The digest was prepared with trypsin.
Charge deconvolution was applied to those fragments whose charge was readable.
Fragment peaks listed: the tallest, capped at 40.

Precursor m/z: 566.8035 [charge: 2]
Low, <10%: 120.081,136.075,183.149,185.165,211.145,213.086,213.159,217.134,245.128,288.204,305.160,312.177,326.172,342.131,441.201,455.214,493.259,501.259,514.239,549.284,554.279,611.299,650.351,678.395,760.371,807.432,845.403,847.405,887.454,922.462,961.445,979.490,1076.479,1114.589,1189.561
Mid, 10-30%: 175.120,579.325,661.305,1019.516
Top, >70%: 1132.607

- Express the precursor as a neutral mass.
  Neutral mass: 1131.592 Da; formula: (m/z − 1.00728) × 2.

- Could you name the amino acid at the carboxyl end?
  R, that is, arginine.

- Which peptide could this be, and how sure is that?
  1) PLDEVEKFR (0.99)

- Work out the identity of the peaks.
  175.120 (y1), 579.325 (y4), 678.395 (y5), 807.432 (y6), 922.462 (y7), 211.145 (b2), 326.172 (b3), 455.214 (b4), 554.279 (b5), 305.160 (y2-NH3), 183.149 (a2), 1132.607 (precursor), 120.081 (Imm-F)